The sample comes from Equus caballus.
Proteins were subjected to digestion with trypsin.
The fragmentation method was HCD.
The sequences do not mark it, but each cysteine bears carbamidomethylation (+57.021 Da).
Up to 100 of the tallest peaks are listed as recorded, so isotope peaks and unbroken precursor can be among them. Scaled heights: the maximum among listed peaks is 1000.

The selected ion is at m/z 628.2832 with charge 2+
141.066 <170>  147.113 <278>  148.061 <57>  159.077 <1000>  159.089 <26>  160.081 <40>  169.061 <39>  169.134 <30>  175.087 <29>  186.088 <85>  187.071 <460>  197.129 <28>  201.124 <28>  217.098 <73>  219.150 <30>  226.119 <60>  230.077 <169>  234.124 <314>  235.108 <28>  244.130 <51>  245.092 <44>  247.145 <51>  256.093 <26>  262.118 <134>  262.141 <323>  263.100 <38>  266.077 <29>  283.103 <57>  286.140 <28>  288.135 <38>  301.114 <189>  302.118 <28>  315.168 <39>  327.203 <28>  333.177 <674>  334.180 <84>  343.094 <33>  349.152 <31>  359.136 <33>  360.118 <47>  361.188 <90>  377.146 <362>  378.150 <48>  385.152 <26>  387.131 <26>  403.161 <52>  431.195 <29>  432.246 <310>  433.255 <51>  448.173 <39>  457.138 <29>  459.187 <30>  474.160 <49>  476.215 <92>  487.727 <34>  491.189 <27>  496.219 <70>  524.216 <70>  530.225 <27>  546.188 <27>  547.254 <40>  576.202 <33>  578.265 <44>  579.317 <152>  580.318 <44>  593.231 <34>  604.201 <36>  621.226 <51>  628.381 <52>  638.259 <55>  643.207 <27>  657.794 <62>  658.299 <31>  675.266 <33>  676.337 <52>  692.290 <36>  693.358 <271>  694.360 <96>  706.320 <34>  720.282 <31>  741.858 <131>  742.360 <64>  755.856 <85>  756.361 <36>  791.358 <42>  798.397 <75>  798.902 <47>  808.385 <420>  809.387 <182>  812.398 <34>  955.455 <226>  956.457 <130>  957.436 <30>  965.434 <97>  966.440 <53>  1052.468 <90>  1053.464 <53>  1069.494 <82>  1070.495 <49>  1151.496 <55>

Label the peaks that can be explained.
147.113 y1, 262.141 y2, 333.177 y3, 432.246 y4, 579.317 y5, 693.358 y6, 808.385 y7, 955.455 y8, 1069.494 y9, 187.071 b2, 301.114 b3, 244.130 y2-H2O, 315.168 y3-H2O, 676.337 y6-NH3, 791.358 y7-NH3, 1052.468 y9-NH3, 169.061 b2-H2O, 283.103 b3-H2O, 546.188 b5-NH3, 159.077 a2, 186.088 internal-AN, 219.150 internal-FV-CO, 230.077 internal-DN, 234.124 internal-NF-CO, 247.145 internal-FV, 262.118 internal-NF, 286.140 internal-VAD, 361.188 internal-NFV, 377.146 internal-NFD, 476.215 internal-DNFV, 491.189 internal-NFDN, 524.216 internal-FDNF, 160.081 a2 M+1, 302.118 b3 M+1, 334.180 y3 M+1, 378.150 internal-NFD M+1, 580.318 y5 M+1, 694.360 y6 M+1, 809.387 y7 M+1, 956.457 y8 M+1, 1053.464 y9-NH3 M+1, 1070.495 y9 M+1

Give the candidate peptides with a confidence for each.
DANFDNFVADK, 99%